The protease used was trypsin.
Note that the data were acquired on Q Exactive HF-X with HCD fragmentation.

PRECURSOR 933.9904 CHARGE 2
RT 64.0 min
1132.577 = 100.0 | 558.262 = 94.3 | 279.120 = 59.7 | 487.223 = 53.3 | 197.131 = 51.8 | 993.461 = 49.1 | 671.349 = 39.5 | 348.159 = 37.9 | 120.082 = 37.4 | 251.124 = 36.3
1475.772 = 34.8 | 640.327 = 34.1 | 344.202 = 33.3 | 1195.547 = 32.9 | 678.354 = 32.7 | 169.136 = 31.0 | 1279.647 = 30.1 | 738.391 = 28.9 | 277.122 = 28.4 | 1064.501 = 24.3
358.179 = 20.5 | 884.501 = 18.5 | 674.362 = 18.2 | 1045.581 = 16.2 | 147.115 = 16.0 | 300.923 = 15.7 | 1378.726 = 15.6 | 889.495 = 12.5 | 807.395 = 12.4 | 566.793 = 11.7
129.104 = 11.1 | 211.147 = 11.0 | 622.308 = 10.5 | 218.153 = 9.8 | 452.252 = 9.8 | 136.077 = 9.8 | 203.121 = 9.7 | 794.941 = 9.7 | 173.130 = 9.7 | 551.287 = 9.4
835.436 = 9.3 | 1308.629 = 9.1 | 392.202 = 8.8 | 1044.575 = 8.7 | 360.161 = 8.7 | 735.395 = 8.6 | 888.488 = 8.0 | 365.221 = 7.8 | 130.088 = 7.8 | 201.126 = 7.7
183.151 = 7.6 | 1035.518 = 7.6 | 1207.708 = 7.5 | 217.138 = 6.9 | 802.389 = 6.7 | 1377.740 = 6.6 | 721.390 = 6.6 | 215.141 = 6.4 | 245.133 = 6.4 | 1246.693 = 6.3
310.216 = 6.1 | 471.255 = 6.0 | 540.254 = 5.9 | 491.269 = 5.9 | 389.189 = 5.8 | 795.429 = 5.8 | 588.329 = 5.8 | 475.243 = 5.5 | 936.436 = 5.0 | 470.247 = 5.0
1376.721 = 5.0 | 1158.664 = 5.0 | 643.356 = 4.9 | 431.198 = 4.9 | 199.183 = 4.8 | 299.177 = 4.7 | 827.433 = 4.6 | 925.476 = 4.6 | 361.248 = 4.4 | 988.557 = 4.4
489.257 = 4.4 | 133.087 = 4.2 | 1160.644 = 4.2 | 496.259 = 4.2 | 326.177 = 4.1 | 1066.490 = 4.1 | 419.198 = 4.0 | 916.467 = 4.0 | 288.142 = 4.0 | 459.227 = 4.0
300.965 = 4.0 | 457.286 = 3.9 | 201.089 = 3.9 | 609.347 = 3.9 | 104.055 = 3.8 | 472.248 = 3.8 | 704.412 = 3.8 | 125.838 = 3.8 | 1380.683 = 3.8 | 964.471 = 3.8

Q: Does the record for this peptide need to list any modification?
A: No, there is none to report.

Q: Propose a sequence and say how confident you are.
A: FMLPVFPAENGIGAFEK (0.99)

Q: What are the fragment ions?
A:
147.115: y1
551.287: y5
721.390: y7
835.436: y8
964.471: y9
1035.518: y10
1132.577: y11
566.793: y11++
1279.647: y12
640.327: y12++
1378.726: y13
1475.772: y14
738.391: y14++
794.941: y15++
279.120: b2
392.202: b3
489.257: b4
588.329: b5
735.395: b6
129.104: y1-H2O
130.088: y1-NH3
471.255: b4-H2O
251.124: a2
925.476: parent-NH3++
299.177: GIGA internal
310.216: LPV internal
344.202: PVF internal
348.159: AFE internal
457.286: LPVF internal
104.055: imm. M
120.082: imm. F

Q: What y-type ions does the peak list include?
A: y1, y5, y7, y8, y9, y10, y11, y12, y13, y14 and y15.

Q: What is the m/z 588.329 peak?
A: At m/z 588.329 the ion is b5, which denotes the first 5 residues (FMLPV), charge 1+.

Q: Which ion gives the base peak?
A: m/z 1132.577 represents y11, namely the last 11 residues (PAENGIGAFEK), charge 1+.